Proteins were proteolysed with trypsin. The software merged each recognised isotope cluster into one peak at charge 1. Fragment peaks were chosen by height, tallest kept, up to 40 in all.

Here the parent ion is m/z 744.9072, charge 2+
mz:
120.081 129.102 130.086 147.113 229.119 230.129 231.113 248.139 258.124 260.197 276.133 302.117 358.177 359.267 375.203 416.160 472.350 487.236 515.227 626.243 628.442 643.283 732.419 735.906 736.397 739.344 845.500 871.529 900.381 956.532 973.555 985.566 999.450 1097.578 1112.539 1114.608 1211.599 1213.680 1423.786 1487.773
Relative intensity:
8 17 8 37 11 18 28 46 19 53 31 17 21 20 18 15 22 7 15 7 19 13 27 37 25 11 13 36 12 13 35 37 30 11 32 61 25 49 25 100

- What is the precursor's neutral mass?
  1487.800 Da [(m/z − 1.00728) × 2].

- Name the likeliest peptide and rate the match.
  {"QFVENGGEGVIVIK": "very high, 99%"}

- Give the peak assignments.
  120.081,imm F
129.102,y1-18
130.086,y1-17
147.113,y1
229.119,int VE
248.139,a2
258.124,b2-18
260.197,y2
276.133,b2
358.177,b3-17
359.267,y3
375.203,b3
472.350,y4
628.442,y6
735.906,precursor-18^2+
736.397,precursor-17^2+
871.529,y9
900.381,b9-18
985.566,y10
999.450,b10-18
1097.578,y11-17
1112.539,b11-18
1114.608,y11
1211.599,b12-18
1213.680,y12

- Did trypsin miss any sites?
  None present.

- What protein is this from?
  Bromodomain adjacent to zinc finger domain protein 1A (LOC113504729, A0A7E5WQD0, Trichoplusia ni), residues 201 to 214.